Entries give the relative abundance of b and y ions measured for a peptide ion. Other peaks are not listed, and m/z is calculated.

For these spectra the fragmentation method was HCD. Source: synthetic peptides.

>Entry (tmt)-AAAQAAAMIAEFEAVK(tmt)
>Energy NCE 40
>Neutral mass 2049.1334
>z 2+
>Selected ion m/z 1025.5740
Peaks
301.207(60) [b1]
372.244(60) [b2]
376.276(100) [y1]
443.282(53) [b3]
475.344(25) [y2]
546.381(44) [y3]
571.340(81) [b4]
642.377(70) [b5]
675.424(10) [y4]
713.414(53) [b6]
784.451(76) [b7]
822.492(13) [y5]
915.492(40) [b8]
1022.572(19) [y7]
1028.576(17) [b9]
1099.613(11) [b10]
//

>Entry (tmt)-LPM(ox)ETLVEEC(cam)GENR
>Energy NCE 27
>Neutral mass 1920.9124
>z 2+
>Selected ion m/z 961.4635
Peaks
175.119(6) [y1]
289.162(15) [y2]
343.254(100) [b1]
440.307(2) [b2]
475.226(2) [y4]
587.342(2) [b3]
635.257(10) [y5]
716.385(2) [b4]
764.299(8) [y6]
790.340(13) [y13(2+)]
817.433(2) [b5]
893.342(7) [y7]
992.410(6) [y8]
1029.585(4) [b7]
1105.494(3) [y9]
1158.628(4) [b8]
1206.542(4) [y10]
1287.670(1) [b9]
1335.584(2) [y11]
1579.673(7) [y13]
//

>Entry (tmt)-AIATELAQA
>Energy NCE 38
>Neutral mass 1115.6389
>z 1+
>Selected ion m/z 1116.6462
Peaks
218.114(2) [y2]
301.207(97) [b1]
414.291(76) [b2]
485.328(66) [b3]
586.376(48) [b4]
715.419(100) [b5]
828.503(34) [b6]
899.540(17) [b7]
1027.599(3) [b8]
//

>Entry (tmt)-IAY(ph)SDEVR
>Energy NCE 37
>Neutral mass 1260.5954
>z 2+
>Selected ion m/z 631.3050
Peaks
175.119(73) [y1]
274.187(100) [y2]
343.254(38) [b1]
403.230(62) [y3]
414.291(22) [b2]
518.257(3) [y4]
605.289(4) [y5]
657.321(17) [b3]
744.353(5) [b4]
848.319(3) [y6]
859.380(56) [b5]
919.356(24) [y7]
988.423(39) [b6]
1087.491(13) [b7]
//

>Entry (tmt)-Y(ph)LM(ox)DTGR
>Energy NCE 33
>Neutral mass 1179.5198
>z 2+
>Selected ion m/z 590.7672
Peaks
175.119(14) [y1]
232.140(8) [y2]
333.188(100) [y3]
448.215(4) [y4]
473.200(6) [b1]
586.284(6) [b2]
733.319(2) [b3]
848.346(16) [b4]
949.394(2) [b5]
1006.415(3) [b6]
//

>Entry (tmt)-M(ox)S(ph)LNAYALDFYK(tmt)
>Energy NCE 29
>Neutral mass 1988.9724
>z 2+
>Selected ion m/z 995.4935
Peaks
376.276(15) [y1]
377.206(6) [b1]
539.339(8) [y2]
544.204(3) [b2]
686.407(29) [y3]
771.331(3) [b4]
801.434(7) [y4]
842.368(3) [b5]
914.518(100) [y5]
985.556(9) [y6]
1005.431(2) [b6]
1076.469(2) [b7]
1148.619(7) [y7]
1189.553(1) [b8]
1219.656(4) [y8]
1304.579(3) [b9]
1333.699(5) [y9]
1446.783(3) [y10]
//

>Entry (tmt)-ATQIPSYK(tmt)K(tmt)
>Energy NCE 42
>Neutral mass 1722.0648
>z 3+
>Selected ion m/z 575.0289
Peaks
301.207(31) [b1]
376.276(64) [y1]
402.255(31) [b2]
448.802(6) [y3(2+)]
492.318(5) [y4(2+)]
530.314(100) [b3]
540.845(82) [y5(2+)]
597.387(7) [y6(2+)]
643.398(46) [b4]
661.416(6) [y7(2+)]
711.940(7) [y8(2+)]
733.534(9) [y2]
740.450(4) [b5]
827.482(7) [b6]
896.597(5) [y3]
983.629(7) [y4]
1080.682(48) [y5]
//

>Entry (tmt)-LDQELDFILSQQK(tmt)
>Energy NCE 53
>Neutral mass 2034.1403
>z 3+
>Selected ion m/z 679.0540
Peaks
343.254(31) [b1]
376.276(52) [y1]
458.281(100) [b2]
504.334(24) [y2]
586.340(46) [b3]
632.393(4) [y3]
715.382(64) [b4]
719.425(14) [y4]
828.466(15) [b5]
832.509(4) [y5]
943.493(91) [b6]
1090.562(3) [b7]
//

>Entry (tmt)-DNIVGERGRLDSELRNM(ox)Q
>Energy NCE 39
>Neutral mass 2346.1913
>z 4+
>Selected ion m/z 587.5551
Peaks
147.076(11) [y1]
294.112(1) [y2]
345.197(19) [b1]
409.565(12) [b9(3+)]
447.260(2) [b10(3+)]
459.240(61) [b2]
485.602(100) [b11(3+)]
507.283(26) [b7(2+)]
514.613(3) [b12(3+)]
535.793(4) [b8(2+)]
557.627(14) [b13(3+)]
572.324(59) [b3]
595.322(6) [b14(3+)]
613.844(2) [b9(2+)]
647.355(7) [b15(3+)]
668.341(1) [y17(3+)]
671.393(3) [b4]
677.340(2) [y5]
728.414(2) [b5]
734.381(3) [b17(3+)]
857.457(1) [b6]
893.415(2) [y7]
//

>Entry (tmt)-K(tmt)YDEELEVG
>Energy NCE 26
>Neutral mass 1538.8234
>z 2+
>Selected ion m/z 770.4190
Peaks
175.108(2) [y2]
497.784(4) [b4(2+)]
562.305(15) [b5(2+)]
587.428(1) [b1]
618.847(20) [b6(2+)]
683.369(100) [b7(2+)]
732.903(55) [b8(2+)]
865.518(2) [b3]
994.561(1) [b4]
1123.604(3) [b5]
1236.688(4) [b6]
1365.730(4) [b7]
//

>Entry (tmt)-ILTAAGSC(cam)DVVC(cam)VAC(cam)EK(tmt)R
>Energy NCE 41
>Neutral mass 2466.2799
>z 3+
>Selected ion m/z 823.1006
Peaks
175.119(39) [y1]
266.692(14) [y2(2+)]
331.213(9) [y3(2+)]
343.254(100) [b1]
456.338(59) [b2]
496.281(9) [y6(2+)]
532.377(26) [y2]
557.386(54) [b3]
576.297(15) [y7(2+)]
625.831(9) [y8(2+)]
628.423(58) [b4]
675.365(22) [y9(2+)]
699.460(50) [b5]
756.482(36) [b6]
821.450(11) [y4]
843.514(11) [b7]
892.487(28) [y5]
955.958(11) [y15(2+)]
991.556(14) [y6]
1118.571(45) [b9]
1151.586(31) [y7]
1250.655(19) [y8]
1349.723(12) [y9]
//

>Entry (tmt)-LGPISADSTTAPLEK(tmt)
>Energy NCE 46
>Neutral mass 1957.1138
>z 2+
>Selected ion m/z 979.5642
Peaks
343.254(100) [b1]
376.276(78) [y1]
400.276(98) [b2]
497.328(17) [b3]
505.318(40) [y2]
610.413(36) [b4]
618.402(10) [y3]
697.445(29) [b5]
715.455(63) [y4]
768.482(8) [b6]
786.492(12) [y5]
883.509(33) [b7]
887.540(3) [y6]
970.541(9) [b8]
988.588(1) [y7]
1071.588(6) [b9]
1075.620(2) [y8]
1172.636(3) [b10]
1243.673(1) [b11]
//

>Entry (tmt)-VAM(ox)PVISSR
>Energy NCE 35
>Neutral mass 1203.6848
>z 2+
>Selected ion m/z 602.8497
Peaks
175.119(79) [y1]
262.151(17) [y2]
329.239(100) [b1]
349.183(14) [y3]
400.276(76) [b2]
462.267(10) [y4]
547.311(41) [b3]
561.336(7) [y5]
658.388(63) [y6]
743.432(15) [b5]
856.516(12) [b6]
876.461(12) [y8]
//

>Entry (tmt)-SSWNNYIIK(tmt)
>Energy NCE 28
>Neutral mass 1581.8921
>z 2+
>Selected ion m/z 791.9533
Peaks
317.202(27) [b1]
376.276(100) [y1]
404.234(22) [b2]
489.360(53) [y2]
590.314(15) [b3]
602.444(28) [y3]
704.357(19) [b4]
765.507(19) [y4]
818.399(25) [b5]
879.550(13) [y5]
981.463(24) [b6]
993.593(13) [y6]
1094.547(29) [b7]
1179.672(8) [y7]
1207.631(23) [b8]
1266.704(7) [y8]
//